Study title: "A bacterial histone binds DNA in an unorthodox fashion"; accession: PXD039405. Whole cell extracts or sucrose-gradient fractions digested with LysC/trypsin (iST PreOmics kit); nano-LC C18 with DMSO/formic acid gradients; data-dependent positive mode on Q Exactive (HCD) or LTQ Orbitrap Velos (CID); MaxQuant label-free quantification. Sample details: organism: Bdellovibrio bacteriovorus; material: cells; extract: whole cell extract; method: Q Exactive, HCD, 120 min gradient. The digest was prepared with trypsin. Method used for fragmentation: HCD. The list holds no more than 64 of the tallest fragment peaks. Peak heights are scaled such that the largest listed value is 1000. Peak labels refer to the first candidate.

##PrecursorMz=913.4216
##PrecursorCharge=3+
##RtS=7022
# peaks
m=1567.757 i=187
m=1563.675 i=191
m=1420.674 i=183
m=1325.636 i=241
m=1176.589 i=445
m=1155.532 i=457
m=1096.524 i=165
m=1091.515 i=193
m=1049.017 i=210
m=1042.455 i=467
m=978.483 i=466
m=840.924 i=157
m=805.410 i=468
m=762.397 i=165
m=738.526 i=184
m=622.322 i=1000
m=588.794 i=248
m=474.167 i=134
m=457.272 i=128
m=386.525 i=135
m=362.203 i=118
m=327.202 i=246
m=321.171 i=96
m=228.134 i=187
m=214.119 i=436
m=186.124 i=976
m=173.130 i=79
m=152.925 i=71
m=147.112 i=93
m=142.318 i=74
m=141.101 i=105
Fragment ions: 147.112 is y1, 362.203 is y3, 588.794 is y11++, 622.322 is y5, 978.483 is y9, 1042.455 is b9, 1155.532 is b10, 1176.589 is y11, 1420.674 is y13
Top candidate: AMM[Oxidation]MHPEVVLYDEPTAGLDPYNTK 40%; else AMMM[Oxidation]HPEVVLYDEPTAGLDPYNTK 30%; else AM[Oxidation]MMHPEVVLYDEPTAGLDPYNTK 15%